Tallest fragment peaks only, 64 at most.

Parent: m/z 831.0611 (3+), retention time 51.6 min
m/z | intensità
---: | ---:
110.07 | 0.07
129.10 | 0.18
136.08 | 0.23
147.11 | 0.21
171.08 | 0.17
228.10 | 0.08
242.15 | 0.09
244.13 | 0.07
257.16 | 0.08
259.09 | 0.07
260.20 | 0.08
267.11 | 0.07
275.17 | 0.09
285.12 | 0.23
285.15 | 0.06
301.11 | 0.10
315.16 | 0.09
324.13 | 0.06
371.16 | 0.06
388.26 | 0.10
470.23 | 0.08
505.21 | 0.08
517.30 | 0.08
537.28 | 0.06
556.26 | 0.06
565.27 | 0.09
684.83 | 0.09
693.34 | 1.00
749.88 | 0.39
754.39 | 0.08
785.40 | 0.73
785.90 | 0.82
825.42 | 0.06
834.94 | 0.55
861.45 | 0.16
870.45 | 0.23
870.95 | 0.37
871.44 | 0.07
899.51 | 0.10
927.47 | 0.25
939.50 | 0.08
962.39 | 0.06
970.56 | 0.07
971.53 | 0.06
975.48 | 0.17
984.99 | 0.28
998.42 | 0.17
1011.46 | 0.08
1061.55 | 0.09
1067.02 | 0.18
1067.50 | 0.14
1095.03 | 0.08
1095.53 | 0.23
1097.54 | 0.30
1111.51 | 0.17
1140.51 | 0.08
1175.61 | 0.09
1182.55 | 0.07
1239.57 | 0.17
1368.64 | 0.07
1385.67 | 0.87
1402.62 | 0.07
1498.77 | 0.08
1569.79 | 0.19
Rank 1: GGSTGYDNAVALPAGGRGDEEELQK
Assignment confidence: confident, 99%
Runners-up: none close
Modifications: none
Monoisotopic mass: 2490.1623 Da
Matched intensity: 69%
Fragment assignments: y1 (147.11), y2 (275.17), y3 (388.26), y4 (517.30), y13 (1385.67), y13^2 (693.34), y14 (1498.77), y14^2 (749.88), y15 (1569.79), y15^2 (785.40), y16^2 (834.94), y17^2 (870.45), y18^2 (927.47), y19^2 (984.99), y21^2 (1095.03), y1-18 (129.10), y2-18 (257.16), y5-17^2 (315.16), y13-17 (1368.64), y13-17^2 (684.83), y17-18^2 (861.45), b4-18 (285.12), b6-18 (505.21), internal LQ (242.15), internal EE (259.09), internal DNA (301.11), imm. Y (136.08), y15^2+i (785.90), y17^2+i (870.95)

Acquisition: The sample analysed here came from Solanum lycopersicum. Sample conditions: strain: Micro-Tom; material: stamens from 10 mm floral buds. Digest: trypsin. Acquisition instrument: Q Exactive.